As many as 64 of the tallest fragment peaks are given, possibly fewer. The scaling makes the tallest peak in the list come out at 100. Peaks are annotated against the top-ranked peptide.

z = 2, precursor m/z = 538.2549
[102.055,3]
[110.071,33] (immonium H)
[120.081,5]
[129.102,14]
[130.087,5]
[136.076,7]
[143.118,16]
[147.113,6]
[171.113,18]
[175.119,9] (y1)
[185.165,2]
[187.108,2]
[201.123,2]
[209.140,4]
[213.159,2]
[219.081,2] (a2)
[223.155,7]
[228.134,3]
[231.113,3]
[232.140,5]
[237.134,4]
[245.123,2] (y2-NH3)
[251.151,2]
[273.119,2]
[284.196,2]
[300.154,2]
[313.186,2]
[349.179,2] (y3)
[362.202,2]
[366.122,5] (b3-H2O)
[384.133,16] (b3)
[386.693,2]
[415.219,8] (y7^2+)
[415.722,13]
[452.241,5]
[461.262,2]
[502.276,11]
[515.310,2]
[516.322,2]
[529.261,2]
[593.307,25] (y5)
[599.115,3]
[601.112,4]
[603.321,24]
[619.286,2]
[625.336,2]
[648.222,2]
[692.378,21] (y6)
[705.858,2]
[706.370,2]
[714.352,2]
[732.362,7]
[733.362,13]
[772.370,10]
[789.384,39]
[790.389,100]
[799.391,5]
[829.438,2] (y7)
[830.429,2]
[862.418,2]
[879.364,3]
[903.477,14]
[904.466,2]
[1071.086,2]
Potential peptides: {"DMHVMLSSR": "99%"}
PTMs: none | Mass error: +0.2 ppm | Intensity explained: 24% | Cleavages seen: 5 of 8 | Measured neutral mass: 1074.495 Da | Residues the ladder does not order: D1-M2, M5-L6

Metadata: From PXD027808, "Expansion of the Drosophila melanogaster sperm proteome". Species of origin: Drosophila melanogaster. Recorded for this sample: strain: w1118; material: sperm from seminal vesicles; time: 7 days old; medium: cornmeal medium. The peptides come from proteins digested with trypsin. The experiment used Q Exactive as its mass spectrometer.